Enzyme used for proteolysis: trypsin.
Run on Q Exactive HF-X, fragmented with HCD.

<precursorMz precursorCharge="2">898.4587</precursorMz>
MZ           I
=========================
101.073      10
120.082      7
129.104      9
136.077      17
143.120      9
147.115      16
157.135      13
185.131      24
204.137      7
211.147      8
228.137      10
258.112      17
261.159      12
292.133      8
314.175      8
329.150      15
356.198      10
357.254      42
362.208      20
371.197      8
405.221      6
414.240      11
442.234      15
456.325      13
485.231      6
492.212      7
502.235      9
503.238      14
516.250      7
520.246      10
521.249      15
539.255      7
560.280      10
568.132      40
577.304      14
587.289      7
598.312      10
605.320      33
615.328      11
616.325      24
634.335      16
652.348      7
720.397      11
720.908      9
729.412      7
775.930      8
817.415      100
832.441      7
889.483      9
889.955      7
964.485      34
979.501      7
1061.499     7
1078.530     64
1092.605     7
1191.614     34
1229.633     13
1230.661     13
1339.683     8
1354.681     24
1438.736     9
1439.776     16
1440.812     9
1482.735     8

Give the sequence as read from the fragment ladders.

The 2+ precursor at m/z 898.4587 corresponds to a neutral mass of 1794.903 Da.

y ladder, starting at 19.018 for water plus a proton, read from the C-terminus:
y1 147.115: +128.097 = K
y2 204.137: +57.022 = G
y3 261.159: +57.022 = G
y4 362.208: +101.049 = T
y(n) 817.415: +455.207 = an unresolved gap
y(n) 964.485: +147.070 = F
y(n) 1078.530: +114.045 = N
y(n) 1191.614: +113.084 = L/I
y(n) 1354.681: +163.067 = Y
y(n) 1482.735: +128.054 = a gap that may be Q, or A + G (this step gives no order)
Intact peptide (MH+) less the final y ion: 313.18 = an unresolved gap

The b series is read from the N-terminus and starts from a proton (1.007):
b2 185.131: +184.124 = a gap that may be A + L/I (this step gives no order)
b3 314.175: +129.044 = E
b4 371.197: +57.022 = G
b5 442.234: +71.037 = A
b(n) 979.501: +537.267 = an unresolved gap

Partial sequence: [184.124 Da]EGAYLNF[455.207 Da]TGGK. Read L as L or I.

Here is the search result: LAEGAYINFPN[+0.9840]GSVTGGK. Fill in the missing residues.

LA accounts for the 184.124 gap (calc. 184.121).
PN[+0.9840]GSV accounts for the 455.207 gap (calc. 455.202).
The peptide's calculated mass is 1794.879 Da.

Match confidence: high, 90%
Peaks accounted for: 817.42 (y9), 1078.53 (y11), 964.49 (y10), 1191.61 (y12), 1354.68 (y13), 185.13 (b2), 362.21 (y4), 258.11 (internal AEG), 136.08 (Imm-Y), 147.12 (y1), 442.23 (b5), 329.15 (internal AEGA), 157.14 (a2), 261.16 (y3), 414.24 (a5), 228.14 (internal IN), 129.10 (y1-H2O), 292.13 (internal GAY), 371.20 (b4), 314.18 (b3), 1482.74 (y15), 979.50 (b9), 587.29 (b6-H2O), 1061.50 (y11-NH3), 204.14 (y2), 120.08 (Imm-F), 405.22 (internal GAYI)